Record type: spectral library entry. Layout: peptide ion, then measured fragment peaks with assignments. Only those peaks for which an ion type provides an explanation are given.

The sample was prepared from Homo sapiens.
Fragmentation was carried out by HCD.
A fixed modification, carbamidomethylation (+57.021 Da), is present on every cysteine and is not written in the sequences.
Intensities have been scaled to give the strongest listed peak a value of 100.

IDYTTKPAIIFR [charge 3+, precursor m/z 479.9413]
120.081 5 F immonium
136.075 15 Y immonium
169.097 2 int. PA
175.119 7 y1
185.092 2 int. TT-H2O
199.180 4 int. II-CO
201.123 13 a2
203.102 1 int. TT
212.139 6 int. TK-H2O
227.175 2 int. II
229.118 15 b2
230.149 16 int. TK
237.123 4 int. YT-CO
247.106 4 int. YT-H2O
251.102 10 int. DY-CO
265.117 3 int. YT
279.097 6 int. DY
282.180 2 int. PAI
305.160 2 y2-NH3
313.186 2 int. TTK-H2O
322.186 4 y2
331.197 1 int. TTK
358.726 6 y6^2
380.144 3 int. DYT
414.258 1 y7-NH3^2
422.773 6 y7^2
435.270 8 y3
473.296 2 y8^2
523.820 10 y9^2
548.352 5 y4
596.345 4 y10-H2O^2
605.352 19 y10^2
619.391 7 y5
653.859 5 y11-H2O^2
662.864 23 y11^2
699.422 2 y6-NH3
716.443 100 y6
844.538 10 y7
945.585 14 y8
1046.634 3 y9
Probability: 99%

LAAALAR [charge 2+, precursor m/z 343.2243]
115.088 5 int. AA-CO
143.083 5 int. AA
157.135 43 a2
158.094 3 y1-NH3
175.120 17 y1
185.130 31 b2
214.120 5 int. AAA
229.131 8 y2-NH3
246.158 6 y2
256.168 10 b3
299.209 3 a4
327.205 3 b4
359.243 12 y3
413.252 1 y4-NH3
430.281 26 y4
484.293 3 y5-NH3
501.318 100 y5
555.331 1 y6-NH3
572.356 61 y6
Probability: 99%

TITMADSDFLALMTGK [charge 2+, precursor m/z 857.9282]
120.081 29 F immonium
129.102 30 y1-H2O
130.087 4 y1-NH3
147.113 9 y1
187.144 100 a2
197.128 7 b2-H2O
203.066 4 int. DS
203.083 4 int. MA
204.134 10 y2
205.100 29 int. TM-CO
215.138 46 b2
233.094 19 int. TM
298.175 26 b3-H2O
304.131 6 int. TMA
305.181 27 y3
316.185 28 b3
436.223 23 y4
549.306 11 y5
620.344 23 y6
720.321 7 b7
1082.550 10 y10
1197.581 23 y11
1268.605 10 y12
Probability: 90%